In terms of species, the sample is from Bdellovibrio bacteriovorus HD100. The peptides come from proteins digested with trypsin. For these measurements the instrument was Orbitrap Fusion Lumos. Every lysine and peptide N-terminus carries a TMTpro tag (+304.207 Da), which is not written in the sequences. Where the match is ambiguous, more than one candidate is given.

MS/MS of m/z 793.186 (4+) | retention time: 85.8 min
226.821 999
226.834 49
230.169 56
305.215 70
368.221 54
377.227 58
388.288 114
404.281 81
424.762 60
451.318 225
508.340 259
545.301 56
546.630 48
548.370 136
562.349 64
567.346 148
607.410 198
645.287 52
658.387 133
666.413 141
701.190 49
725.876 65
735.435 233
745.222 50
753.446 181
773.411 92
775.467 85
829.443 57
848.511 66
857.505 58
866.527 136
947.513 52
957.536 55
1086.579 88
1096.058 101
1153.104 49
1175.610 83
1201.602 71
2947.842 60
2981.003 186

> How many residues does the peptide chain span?
Length: 22 residues.

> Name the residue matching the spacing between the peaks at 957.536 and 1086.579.
For a gap of 129.043, the match is glutamate (E), with residue mass 129.043.

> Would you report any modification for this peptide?
No, nothing to report.

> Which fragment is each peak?
545.301 y4, 658.387 y5, 773.411 y6, 957.536 y8, 1086.579 y9, 1201.602 y10, 1096.058 y16^2, 404.281 b1, 567.346 b2, 666.413 b3, 753.446 b4, 866.527 b5, 735.435 b4-18, 848.511 b5-18, 305.215 whole tag

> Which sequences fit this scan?
VYVSILGDEKQQDEALDLLQER
Certainty: 99%
Alternative assignments: none found

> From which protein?
Ribosome-binding factor A (rbfA, Q6MMS5), residues 53 to 74.